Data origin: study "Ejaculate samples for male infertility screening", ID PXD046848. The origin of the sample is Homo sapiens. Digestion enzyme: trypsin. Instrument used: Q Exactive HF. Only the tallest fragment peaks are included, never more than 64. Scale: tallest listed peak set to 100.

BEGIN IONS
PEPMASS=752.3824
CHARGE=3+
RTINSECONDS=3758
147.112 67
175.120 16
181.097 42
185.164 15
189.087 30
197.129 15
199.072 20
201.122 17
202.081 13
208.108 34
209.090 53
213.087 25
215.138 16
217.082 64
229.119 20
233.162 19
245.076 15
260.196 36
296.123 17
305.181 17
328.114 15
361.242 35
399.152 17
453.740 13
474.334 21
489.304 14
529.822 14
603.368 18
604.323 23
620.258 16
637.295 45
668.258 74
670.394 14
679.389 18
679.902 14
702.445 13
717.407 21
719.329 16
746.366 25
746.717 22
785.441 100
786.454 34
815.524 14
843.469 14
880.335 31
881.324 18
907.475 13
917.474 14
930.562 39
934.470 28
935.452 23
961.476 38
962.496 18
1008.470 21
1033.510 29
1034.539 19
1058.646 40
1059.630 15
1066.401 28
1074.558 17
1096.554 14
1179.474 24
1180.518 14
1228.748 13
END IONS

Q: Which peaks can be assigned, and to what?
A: y1 at 147.112, y2 at 260.196, y3 at 361.242, y4 at 474.334, y5 at 603.368, y6 at 702.445, y7 at 815.524, y8 at 930.562, y9 at 1058.646, y9²⁺ at 529.822, y11 at 1228.748, y12²⁺ at 679.389, y14²⁺ at 785.441, y16²⁺ at 907.475, y12-H2O²⁺ at 670.394, b2-H2O at 208.108, b2-NH3 at 209.090, b3-NH3 at 296.123, b6-H2O at 668.258, b8-H2O at 880.335, b8-NH3 at 881.324, b10-H2O at 1066.401, b11-H2O at 1179.474, precursor-H2O³⁺ at 746.366, precursor-NH3³⁺ at 746.717, internal SE-CO at 189.087, internal IT-H2O at 197.129, internal SE-H2O at 199.072, internal DL-CO at 201.122, internal DP at 213.087, internal IT at 215.138, internal SE at 217.082, internal DL at 229.119, internal ED at 245.076, internal DPD at 328.114, internal PDEG at 399.152

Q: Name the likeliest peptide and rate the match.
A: QPSEEDPDEGIKDLVEITLK
Reliability: almost certain
Likely also present: VAEEHAPSIVFIDEIDAIGTK [z=3] - y3 at 305.181, y5 at 489.304, b6 at 637.295, y9 at 961.476